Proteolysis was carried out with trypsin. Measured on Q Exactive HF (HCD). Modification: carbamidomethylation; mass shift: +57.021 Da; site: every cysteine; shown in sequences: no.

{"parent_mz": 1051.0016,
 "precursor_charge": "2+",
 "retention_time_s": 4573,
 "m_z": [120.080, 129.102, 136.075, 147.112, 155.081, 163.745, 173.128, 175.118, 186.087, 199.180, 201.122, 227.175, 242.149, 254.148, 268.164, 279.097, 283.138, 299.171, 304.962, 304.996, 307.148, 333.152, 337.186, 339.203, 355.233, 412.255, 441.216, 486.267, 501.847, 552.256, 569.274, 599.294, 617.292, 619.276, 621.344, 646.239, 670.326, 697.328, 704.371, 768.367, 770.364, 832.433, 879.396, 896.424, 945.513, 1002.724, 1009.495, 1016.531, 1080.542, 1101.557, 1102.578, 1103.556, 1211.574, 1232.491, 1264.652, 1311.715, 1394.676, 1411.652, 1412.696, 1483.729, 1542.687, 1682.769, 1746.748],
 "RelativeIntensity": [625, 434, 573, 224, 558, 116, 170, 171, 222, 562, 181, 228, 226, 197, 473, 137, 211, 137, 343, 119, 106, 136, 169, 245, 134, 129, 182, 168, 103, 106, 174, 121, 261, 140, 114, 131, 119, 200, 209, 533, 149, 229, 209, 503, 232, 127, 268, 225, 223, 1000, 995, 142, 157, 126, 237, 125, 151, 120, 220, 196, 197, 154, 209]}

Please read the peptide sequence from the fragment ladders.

Given a precursor m/z of 1051.0016 and a charge of 2+, the neutral mass equals 2099.989 Da.

y series from the C-terminal end, starting value H2O + H+ (19.018):
y1 147.112: +128.094 = K
y3 441.216: +294.104 = a gap that fits F + M(+15.99), or M + Y (order open)
y4 569.274: +128.058 = Q
y5 697.328: +128.054 = Q
y6 768.367: +71.039 = A
y7 896.424: +128.057 = Q
y8 1009.495: +113.071 = L/I
y9 1080.542: +71.047 = A
y10 1211.574: +131.032 = M
y 1542.687: +331.113 = a gap (residues unknown)
From the final y ion to the full peptide (MH+): 558.31 = a gap (residues unknown)

Take a proton (1.007) as the start and read the b series from the N-terminus:
b2 227.175: +226.168 = possibly L/I + L/I
b3 355.233: +128.058 = Q
b4 412.255: +57.022 = G

b 412.255 plus y 1542.687 differs from the neutral mass plus two protons by 147.06 = F

Reading, N- to C-terminus: [226.168]QGF[331.113]MALQAQQ[294.104]K (unresolved stretches are given as masses). Read L as L or I.

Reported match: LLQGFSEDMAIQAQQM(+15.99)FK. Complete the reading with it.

- LL: calculated 226.168, observed 226.168
- SED: calculated 331.102, observed 331.113
- M(+15.99)F: calculated 294.104, observed 294.104
Calculated mass 2100.002 Da; observed 2099.989 Da.

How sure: 0.99
Annotated peaks: y1 at 147.112; y3 at 441.216; y4 at 569.274; y5 at 697.328; y6 at 768.367; y7 at 896.424; y8 at 1009.495; y9 at 1080.542; y10 at 1211.574; y13 at 1542.687; b2 at 227.175; b3 at 355.233; b4 at 412.255; y1-H2O at 129.102; y6-CH4SO at 704.371; y7-CH4SO at 832.433; y7-NH3 at 879.396; y8-CH4SO at 945.513; y15-CH4SO at 1682.769; a2 at 199.180; int(LQG) at 299.171; int(QGF) at 333.152; immonium F at 120.080